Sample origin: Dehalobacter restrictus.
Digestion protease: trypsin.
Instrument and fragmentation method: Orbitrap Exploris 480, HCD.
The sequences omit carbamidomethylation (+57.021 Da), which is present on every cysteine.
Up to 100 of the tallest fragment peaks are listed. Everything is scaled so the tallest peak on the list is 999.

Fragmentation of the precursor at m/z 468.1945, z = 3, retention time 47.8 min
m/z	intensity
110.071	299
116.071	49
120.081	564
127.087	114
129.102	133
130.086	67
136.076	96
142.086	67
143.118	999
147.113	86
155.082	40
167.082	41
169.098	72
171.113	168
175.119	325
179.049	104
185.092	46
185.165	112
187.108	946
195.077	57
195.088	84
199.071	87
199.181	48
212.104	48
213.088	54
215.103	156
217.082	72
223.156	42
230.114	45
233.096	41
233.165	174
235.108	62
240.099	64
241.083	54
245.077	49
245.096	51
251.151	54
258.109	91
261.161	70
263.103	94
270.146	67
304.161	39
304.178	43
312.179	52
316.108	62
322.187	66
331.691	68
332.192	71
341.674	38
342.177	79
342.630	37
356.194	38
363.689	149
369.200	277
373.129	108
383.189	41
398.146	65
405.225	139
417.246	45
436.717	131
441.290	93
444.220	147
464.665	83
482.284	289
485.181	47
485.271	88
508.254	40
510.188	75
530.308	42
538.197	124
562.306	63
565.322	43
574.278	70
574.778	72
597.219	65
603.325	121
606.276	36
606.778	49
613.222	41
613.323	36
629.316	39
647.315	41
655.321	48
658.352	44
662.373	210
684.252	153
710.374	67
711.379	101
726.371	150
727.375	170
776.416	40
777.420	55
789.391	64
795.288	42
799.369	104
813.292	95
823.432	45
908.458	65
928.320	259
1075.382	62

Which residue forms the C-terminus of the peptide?
C = cysteine.

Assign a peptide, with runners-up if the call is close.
{"DVIFDESSHGHC": "near certain"}

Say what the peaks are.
[(110.071, "immonium H"), (120.081, "immonium F"), (179.049, "y1"), (187.108, "a2"), (215.103, "b2"), (316.108, "y2"), (342.630, "y6++"), (373.129, "y3"), (398.146, "y7-H2O++"), (464.665, "y8++"), (510.188, "y4"), (538.197, "y9++"), (597.219, "y5"), (684.252, "y6"), (795.288, "y7-H2O"), (813.292, "y7"), (928.320, "y8"), (1075.382, "y9")]
Probably co-isolated: GLQEMNPM[Oxidation]LGHR/3 at m/z 466.89, with b2 171.113, y1 175.119, y2 312.179, y3 369.200, y4 482.284, y5 629.316, y6 726.371